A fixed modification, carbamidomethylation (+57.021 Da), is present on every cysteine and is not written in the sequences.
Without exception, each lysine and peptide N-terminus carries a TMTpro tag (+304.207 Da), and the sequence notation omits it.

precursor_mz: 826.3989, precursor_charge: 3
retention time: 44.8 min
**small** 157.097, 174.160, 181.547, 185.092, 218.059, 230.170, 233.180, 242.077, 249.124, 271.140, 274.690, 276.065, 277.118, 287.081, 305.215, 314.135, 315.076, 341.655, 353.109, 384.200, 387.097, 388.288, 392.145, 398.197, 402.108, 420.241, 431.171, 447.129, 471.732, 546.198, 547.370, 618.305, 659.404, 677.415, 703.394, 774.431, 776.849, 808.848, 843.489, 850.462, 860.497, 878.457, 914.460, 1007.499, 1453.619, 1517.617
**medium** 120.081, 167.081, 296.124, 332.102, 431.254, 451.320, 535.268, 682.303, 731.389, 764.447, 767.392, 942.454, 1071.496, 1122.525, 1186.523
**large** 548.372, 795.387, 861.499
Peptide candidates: {"DDM[+15.9949]IFEDCGNVPSEPK": "99%"}
Calculated monoisotopic mass: 2476.1747 Da
Error: +0.1 ppm
Share of listed intensity explained: 88%
Bond coverage: 13 of 15
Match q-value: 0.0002
Measured neutral mass: 2476.175 Da
Annotated peaks: 120.081 Imm-F | 157.097 internal PS-CO | 167.081 internal PS-H2O | 185.092 internal PS | 218.059 internal CG | 249.124 internal FE-CO | 271.140 internal GNV | 274.690 y2++ | 276.065 internal DC | 277.118 internal FE | 296.124 internal PSE-H2O | 305.215 intact tag | 314.135 internal PSE | 332.102 internal CGN | 392.145 internal FED | 420.241 b1 | 431.171 internal CGNV | 431.254 y5++ | 447.129 internal DCGN | 451.320 y1 | 535.268 b2 | 548.372 y2 | 618.305 b3-CH4SO | 659.404 y3-H2O | 677.415 y3 | 682.303 b3 | 731.389 b4-CH4SO | 764.447 y4 | 767.392 a4 | 795.387 b4 | 843.489 y5-H2O | 861.499 y5 | 878.457 b5-CH4SO | 914.460 a5 | 942.454 b5 | 1007.499 b6-CH4SO | 1071.496 b6 | 1122.525 b7-CH4SO | 1186.523 b7 | 1453.619 b10-CH4SO | 1517.617 b10

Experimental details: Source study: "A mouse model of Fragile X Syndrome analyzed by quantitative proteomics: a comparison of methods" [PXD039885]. In terms of species, the sample is from Mus musculus. Recorded for this sample: material: cerebellum; tmt mix: wild type and Fmr1 knockout. Proteins were proteolysed with trypsin. Fragmentation by HCD; spectra measured on Orbitrap Eclipse.